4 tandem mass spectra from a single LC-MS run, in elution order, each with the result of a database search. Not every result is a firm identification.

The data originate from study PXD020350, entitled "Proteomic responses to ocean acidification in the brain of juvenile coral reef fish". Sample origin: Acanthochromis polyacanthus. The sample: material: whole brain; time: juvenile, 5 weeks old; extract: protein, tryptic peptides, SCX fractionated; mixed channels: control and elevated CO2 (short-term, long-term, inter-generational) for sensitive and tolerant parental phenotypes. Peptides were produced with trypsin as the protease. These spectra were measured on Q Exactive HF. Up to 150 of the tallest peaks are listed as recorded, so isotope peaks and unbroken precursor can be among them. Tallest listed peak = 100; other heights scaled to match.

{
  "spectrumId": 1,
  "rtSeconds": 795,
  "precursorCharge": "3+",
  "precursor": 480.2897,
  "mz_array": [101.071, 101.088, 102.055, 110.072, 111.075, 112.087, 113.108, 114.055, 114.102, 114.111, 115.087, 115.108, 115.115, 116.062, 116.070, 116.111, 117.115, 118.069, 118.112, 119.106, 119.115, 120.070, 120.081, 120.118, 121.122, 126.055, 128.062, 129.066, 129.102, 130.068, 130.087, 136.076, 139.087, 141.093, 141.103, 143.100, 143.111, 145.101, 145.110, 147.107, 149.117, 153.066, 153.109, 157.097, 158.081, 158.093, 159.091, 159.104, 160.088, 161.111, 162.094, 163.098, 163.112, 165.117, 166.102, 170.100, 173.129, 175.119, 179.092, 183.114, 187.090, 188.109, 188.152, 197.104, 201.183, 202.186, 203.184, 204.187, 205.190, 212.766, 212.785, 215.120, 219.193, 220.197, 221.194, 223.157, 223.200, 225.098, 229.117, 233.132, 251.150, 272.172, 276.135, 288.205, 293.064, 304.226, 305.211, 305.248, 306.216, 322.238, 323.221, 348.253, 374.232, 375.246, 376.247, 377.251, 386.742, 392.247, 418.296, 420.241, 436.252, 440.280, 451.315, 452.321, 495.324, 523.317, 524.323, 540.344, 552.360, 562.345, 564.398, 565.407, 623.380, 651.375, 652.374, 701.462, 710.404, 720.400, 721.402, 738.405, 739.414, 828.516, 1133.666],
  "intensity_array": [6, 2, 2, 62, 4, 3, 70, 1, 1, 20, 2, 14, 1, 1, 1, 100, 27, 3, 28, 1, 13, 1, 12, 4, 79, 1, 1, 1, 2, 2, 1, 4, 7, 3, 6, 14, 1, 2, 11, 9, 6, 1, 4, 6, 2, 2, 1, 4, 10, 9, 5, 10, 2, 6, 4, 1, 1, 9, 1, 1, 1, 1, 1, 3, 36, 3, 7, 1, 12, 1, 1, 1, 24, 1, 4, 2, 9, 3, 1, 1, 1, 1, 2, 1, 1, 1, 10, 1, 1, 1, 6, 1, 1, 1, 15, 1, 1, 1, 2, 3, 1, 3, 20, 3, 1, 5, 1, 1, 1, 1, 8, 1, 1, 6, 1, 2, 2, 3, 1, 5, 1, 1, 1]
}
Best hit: [iTRAQ8plex]-AFQSHLK[iTRAQ8plex]
Certainty: high, 99%
Lower-ranked matches: none
Molecular formula: C52[13C]14H107N17[15N]2O16 | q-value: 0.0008 | Neutral mass: 1437.847 Da | Order not fixed by the main ion series: none
Fragment assignments: y1 (451.315); y2 (564.398); y3 (701.462); b1 (376.247); b2 (523.317); b3 (651.375); b4 (738.405); b4-H2O (720.400); a1 (348.253); a2 (495.324); a3 (623.380); Q immonium (101.071); H immonium (110.072); intact tag (305.211); reporter (113.108); reporter (114.102); reporter (114.111); reporter (115.108); reporter (115.115); reporter (116.111); reporter (117.115); reporter (118.112); reporter (119.106); reporter (119.115); reporter (120.118); reporter (121.122); H immonium iso1 (111.075); intact tag iso1 (306.216); b1 iso1 (377.251); y1 iso1 (452.321); b2 iso1 (524.323); y2 iso1 (565.407); b3 iso1 (652.374); b4-H2O iso1 (721.402); b4 iso1 (739.414)

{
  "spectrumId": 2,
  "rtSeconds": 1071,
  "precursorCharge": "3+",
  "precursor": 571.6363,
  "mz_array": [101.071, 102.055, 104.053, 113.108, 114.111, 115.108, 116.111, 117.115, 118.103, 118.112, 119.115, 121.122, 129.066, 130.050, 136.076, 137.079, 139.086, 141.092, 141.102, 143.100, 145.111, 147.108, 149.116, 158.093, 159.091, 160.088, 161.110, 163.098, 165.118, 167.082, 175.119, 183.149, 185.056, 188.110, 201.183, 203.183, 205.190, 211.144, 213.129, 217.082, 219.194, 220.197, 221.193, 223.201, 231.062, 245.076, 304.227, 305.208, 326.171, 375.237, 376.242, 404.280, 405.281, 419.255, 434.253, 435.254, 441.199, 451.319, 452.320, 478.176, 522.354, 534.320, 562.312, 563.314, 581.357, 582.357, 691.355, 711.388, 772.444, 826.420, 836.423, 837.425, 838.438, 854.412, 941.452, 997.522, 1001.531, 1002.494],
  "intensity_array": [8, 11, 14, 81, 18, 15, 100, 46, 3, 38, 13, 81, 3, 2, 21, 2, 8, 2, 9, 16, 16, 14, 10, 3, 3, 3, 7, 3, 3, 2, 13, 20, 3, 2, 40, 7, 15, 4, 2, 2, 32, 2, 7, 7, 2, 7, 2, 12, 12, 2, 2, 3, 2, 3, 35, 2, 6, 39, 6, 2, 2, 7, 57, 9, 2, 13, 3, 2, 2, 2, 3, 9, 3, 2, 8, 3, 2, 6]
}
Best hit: [iTRAQ8plex]-EQPLDDEMK[iTRAQ8plex]
Certainty: high, 99%
Lower-ranked matches: none
Molecular formula: C59[13C]14H121N17[15N]2O25S | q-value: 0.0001 | Protein match: Sodium/potassium-transporting ATPase subunit alpha (A0A3Q1FJ71) | Neutral mass: 1711.887 Da | Order not fixed by the main ion series: P3-L4
Fragment assignments: y1 (451.319); y2 (582.357); y3 (711.388); y4 (826.420); y5 (941.452); b1 (434.253); b2 (562.312); b4 (772.444); b6 (1002.494); a2 (534.320); internal-PLD (326.171); internal-PLDD (441.199); Q immonium (101.071); E immonium (102.055); M immonium (104.053); intact tag (305.208); reporter (113.108); reporter (114.111); reporter (115.108); reporter (116.111); reporter (117.115); reporter (118.103); reporter (118.112); reporter (119.115); reporter (121.122); b1 iso1 (435.254); y1 iso1 (452.320); b2 iso1 (563.314)

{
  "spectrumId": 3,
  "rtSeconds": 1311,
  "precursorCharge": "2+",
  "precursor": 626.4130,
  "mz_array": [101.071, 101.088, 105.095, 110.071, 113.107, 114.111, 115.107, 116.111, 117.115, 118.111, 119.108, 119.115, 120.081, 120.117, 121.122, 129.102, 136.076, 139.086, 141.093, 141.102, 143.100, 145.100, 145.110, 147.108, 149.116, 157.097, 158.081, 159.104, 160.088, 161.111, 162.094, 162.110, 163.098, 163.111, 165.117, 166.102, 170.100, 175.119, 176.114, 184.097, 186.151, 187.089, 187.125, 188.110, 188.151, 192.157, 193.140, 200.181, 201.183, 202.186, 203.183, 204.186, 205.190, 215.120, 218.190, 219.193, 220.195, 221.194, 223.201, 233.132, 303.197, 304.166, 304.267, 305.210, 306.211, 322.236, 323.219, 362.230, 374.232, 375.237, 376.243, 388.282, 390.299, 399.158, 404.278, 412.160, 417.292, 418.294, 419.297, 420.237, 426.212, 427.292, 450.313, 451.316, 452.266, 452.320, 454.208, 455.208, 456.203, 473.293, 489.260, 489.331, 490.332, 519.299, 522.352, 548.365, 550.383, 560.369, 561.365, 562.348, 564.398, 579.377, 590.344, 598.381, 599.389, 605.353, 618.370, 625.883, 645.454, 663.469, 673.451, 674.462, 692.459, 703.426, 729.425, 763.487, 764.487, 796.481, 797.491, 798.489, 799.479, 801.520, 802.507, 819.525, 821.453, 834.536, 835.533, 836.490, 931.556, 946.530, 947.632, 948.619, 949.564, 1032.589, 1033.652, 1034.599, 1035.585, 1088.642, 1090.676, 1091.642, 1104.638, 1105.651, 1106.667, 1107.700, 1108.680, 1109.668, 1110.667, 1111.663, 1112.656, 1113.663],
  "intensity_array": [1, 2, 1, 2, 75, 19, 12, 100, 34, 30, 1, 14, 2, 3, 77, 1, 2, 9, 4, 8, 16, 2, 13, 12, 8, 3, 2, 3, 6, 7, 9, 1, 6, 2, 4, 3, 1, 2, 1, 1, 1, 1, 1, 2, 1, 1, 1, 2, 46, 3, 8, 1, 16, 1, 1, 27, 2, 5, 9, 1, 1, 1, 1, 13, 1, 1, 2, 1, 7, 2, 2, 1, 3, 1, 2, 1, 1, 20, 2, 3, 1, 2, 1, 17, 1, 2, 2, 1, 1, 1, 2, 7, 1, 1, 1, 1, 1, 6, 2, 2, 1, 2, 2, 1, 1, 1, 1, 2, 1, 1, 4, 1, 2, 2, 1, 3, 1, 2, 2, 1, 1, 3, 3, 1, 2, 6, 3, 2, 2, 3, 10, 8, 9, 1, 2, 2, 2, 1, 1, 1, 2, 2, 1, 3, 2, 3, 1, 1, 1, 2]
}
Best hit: [iTRAQ8plex]-LAALGAK[iTRAQ8plex]
Certainty: very low, 30%
Lower-ranked matches: [iTRAQ8plex]-ALALGAK[iTRAQ8plex] - very low, 20%; [iTRAQ8plex]-ALAIGAK[iTRAQ8plex] - very low, 20%
Neutral mass: 1250.811 Da
Fragment assignments (first sequence): y1 (451.316); y2 (522.352); y3 (579.377); y4 (692.459); y5 (763.487); y6 (834.536); b1 (418.294); b2 (489.331); b3 (560.369); b4 (673.451); b6 (801.520); y3-H2O (561.365); y3-NH3 (562.348); a1 (390.299); a4 (645.454); intact tag (305.210); reporter (113.107); reporter (114.111); reporter (115.107); reporter (116.111); reporter (117.115); reporter (118.111); reporter (119.108); reporter (119.115); reporter (120.117); reporter (121.122); intact tag iso1 (306.211); b1 iso1 (419.297); y1 iso1 (452.320); b2 iso1 (490.332); y5 iso1 (764.487); y6 iso1 (835.533)

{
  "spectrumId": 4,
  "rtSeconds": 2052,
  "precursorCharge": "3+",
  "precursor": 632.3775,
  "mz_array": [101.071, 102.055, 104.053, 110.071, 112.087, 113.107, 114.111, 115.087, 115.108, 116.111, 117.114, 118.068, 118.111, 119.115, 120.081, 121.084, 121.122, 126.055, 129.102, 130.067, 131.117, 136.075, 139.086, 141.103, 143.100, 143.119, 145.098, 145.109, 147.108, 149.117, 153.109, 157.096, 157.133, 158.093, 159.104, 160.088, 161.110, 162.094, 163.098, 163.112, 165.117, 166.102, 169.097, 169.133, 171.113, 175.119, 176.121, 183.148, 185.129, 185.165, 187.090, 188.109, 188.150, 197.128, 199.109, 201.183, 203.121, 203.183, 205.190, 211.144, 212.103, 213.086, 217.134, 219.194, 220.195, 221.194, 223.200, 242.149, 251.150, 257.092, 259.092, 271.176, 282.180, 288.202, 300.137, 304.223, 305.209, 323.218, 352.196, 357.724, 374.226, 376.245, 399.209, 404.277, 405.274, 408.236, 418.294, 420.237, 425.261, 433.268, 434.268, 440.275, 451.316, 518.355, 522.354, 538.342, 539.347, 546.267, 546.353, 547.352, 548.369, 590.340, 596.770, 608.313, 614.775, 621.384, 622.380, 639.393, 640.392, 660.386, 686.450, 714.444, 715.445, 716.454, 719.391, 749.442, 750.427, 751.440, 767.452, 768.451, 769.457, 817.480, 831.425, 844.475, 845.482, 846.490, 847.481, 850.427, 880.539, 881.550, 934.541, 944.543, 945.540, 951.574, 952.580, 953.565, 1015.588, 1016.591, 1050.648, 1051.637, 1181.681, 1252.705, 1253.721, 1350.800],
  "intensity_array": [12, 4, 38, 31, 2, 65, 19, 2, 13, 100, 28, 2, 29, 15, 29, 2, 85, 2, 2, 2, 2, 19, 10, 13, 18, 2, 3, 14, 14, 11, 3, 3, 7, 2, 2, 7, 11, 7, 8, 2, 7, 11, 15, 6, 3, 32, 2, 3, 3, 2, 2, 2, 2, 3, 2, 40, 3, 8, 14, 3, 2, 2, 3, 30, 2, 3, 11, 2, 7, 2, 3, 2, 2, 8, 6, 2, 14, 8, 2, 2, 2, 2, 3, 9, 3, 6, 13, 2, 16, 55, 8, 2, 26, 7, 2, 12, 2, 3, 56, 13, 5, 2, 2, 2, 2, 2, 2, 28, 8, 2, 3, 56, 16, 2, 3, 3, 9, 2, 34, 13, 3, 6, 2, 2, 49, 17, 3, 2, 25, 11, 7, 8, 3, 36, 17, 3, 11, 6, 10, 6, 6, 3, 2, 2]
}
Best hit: [iTRAQ8plex]-QLPAMVALQTLHLR
Certainty: high, 99%
Lower-ranked matches: none
Molecular formula: C78[13C]7H147N24[15N]O21S | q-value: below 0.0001 | Neutral mass: 1894.111 Da | Order not fixed by the main ion series: none
Fragment assignments: y1 (175.119); y2 (288.202); y3 (425.261); y4 (538.342); y5 (639.393); y6 (767.452); y7 (880.539); y8 (951.574); y9 (1050.648); y10 (1181.681); y11 (1252.705); b1 (433.268); b2 (546.353); b4 (714.444); b5 (845.482); b6 (944.543); b7 (1015.588); y1-NH3 (158.093); y2-NH3 (271.176); y3-NH3 (408.236); y5-H2O (621.384); y6-H2O (749.442); y6-NH3 (750.427); y8-NH3 (934.541); a1 (405.274); a2 (518.355); a4 (686.450); internal-PA-CO (141.103); internal-VA-CO (143.119); internal-AL-CO (157.133); internal-PA (169.097); internal-VA (171.113); internal-LP-CO (183.148); internal-AL (185.129); internal-LP (211.144); internal-LQ (242.149); internal-LH (251.150); internal-LPA (282.180); internal-PAM (300.137); internal-TLH (352.196); Q immonium (101.071); M immonium (104.053); H immonium (110.071); R-NH3 immonium (112.087); reporter (113.107); reporter (114.111); reporter (115.108); reporter (116.111); reporter (117.114); reporter (118.111); reporter (119.115); reporter (121.122); y1 iso1 (176.121); b1 iso1 (434.268); y4 iso1 (539.347); b2 iso1 (547.352); y5 iso1 (640.392); b4 iso1 (715.445); b4 iso2 (716.454); y6 iso1 (768.451); y6 iso2 (769.457); b5 iso1 (846.490); b6 iso1 (945.540); y8 iso1 (952.580); b7 iso1 (1016.591)